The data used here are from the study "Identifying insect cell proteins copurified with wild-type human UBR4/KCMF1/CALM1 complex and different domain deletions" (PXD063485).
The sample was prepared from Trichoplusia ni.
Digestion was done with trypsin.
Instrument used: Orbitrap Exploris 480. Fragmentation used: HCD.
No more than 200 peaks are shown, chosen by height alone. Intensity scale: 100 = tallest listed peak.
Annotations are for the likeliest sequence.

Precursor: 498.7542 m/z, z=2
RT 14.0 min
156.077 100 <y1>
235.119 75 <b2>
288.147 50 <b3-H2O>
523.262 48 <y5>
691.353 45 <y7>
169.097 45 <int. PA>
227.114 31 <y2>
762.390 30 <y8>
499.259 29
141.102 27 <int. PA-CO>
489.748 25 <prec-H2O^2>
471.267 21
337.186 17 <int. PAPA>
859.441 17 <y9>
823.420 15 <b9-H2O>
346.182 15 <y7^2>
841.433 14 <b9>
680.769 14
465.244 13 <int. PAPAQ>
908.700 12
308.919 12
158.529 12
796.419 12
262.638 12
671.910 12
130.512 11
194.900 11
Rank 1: HPAPAPAQAH (near certain, 99%)
PTMs: none | Precursor mass error: +0.1 ppm | Bond coverage: 6 of 9 | From protein: Longitudinals lacking protein, isoforms F/I/K/T-like isoform X4 (LOC113498135, A0A7E5VZX1) | Measured neutral mass: 995.494 Da | Order taken from the database: P4-A5, P6-Q8